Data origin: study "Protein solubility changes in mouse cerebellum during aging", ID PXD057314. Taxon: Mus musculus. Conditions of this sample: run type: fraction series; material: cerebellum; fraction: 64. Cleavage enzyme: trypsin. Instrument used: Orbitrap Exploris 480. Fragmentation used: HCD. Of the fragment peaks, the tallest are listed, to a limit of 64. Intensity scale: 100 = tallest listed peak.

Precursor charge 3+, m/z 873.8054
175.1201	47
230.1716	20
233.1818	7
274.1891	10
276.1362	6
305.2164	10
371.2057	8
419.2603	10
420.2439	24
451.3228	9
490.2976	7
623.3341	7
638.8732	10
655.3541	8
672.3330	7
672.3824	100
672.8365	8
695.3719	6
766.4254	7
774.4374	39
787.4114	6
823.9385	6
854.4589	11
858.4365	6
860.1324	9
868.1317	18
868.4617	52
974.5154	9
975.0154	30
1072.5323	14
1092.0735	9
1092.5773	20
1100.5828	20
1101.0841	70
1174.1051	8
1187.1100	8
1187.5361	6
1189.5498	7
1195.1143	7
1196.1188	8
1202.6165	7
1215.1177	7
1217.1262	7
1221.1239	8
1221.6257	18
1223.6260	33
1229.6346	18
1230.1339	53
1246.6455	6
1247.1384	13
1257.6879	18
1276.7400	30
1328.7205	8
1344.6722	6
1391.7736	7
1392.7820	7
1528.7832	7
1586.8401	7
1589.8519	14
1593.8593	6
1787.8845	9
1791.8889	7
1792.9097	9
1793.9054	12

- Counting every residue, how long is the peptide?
  A total of 17 residues.

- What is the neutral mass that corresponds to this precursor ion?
  The expression (m/z − 1.00728) × 3 evaluates to 2618.394 Da.

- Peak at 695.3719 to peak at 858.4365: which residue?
  The gap is 163.0646, which matches tyrosine (Y), residue mass 163.0633.

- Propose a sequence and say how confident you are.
  1. (+304.21)-DFQYVDRDGK(+304.21)DQGVNVR (confidence 0.99)

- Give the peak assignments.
  672.38 y6, 868.46 precursor-NH3^3 iso1, 175.12 y1, 774.44 y11^2, 1276.74 y9, 420.24 b1, 1092.58 y16-NH3^2 iso1, 1100.58 y16^2, 868.13 precursor-NH3^3, 1072.53 b6, 274.19 y2, 305.22 tag ion, 638.87 y9^2, 974.52 b11^2, 1092.07 y16-NH3^2, 672.84 b8^2 iso1, 371.21 y3-NH3, 655.35 y6-NH3, 672.33 b8^2, 1392.78 y10 iso1, 1391.77 y10, 695.37 b3, 787.41 y7, 858.44 b4